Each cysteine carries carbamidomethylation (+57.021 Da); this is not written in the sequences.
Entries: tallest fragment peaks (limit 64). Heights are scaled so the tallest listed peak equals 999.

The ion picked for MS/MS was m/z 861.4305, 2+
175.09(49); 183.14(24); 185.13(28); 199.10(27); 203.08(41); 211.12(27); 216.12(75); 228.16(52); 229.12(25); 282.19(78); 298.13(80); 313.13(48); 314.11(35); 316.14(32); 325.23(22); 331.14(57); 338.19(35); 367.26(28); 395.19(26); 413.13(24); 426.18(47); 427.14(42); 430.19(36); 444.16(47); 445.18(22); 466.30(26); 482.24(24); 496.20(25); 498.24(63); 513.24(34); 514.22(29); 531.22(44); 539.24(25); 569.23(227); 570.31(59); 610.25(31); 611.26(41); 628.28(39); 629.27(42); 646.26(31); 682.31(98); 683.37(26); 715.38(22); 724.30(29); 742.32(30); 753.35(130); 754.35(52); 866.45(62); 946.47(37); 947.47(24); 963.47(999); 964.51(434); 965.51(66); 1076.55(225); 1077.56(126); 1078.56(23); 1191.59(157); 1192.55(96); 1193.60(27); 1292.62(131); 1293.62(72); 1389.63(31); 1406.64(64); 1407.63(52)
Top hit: DSLNTDLPLAIACYR
P(correct): 0.99
Monoisotopic mass: 1720.8454 Da; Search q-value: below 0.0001; Organism: Trichodesmium erythraeum; Order taken from the database: D1-S2, Y14-R15
Ion assignments:
963.47 → y8
964.51 → y8 M+1
569.23 → y4
1076.55 → y9
1191.59 → y10
1292.62 → y11
753.35 → y6
1077.56 → y9 M+1
682.31 → y5
1192.55 → y10 M+1
298.13 → b3-18
1293.62 → y11 M+1
1406.64 → y12
498.24 → y3
866.45 → y7
570.31 → y4 M+1
1407.63 → y12 M+1
754.35 → y6 M+1
531.22 → b5
629.27 → b6-17
203.08 → b2
628.28 → b6-18
946.47 → y8-17
430.19 → b4
338.19 → y2
513.24 → b5-18
316.14 → b3
646.26 → b6
1389.63 → y12-17
742.32 → b7-17
185.13 → b2-18
683.37 → y5 M+1
947.47 → y8-17 M+1
482.24 → y8^2
413.13 → b4-17

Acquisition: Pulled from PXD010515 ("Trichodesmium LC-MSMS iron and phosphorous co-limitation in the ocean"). The sample was obtained from Trichodesmium erythraeum IMS101. Conditions of this sample: strain: IMS101. The protease used was trypsin. Note that the instrument was Orbitrap Fusion. MS2 resolution: low (0.5 m/z tolerance).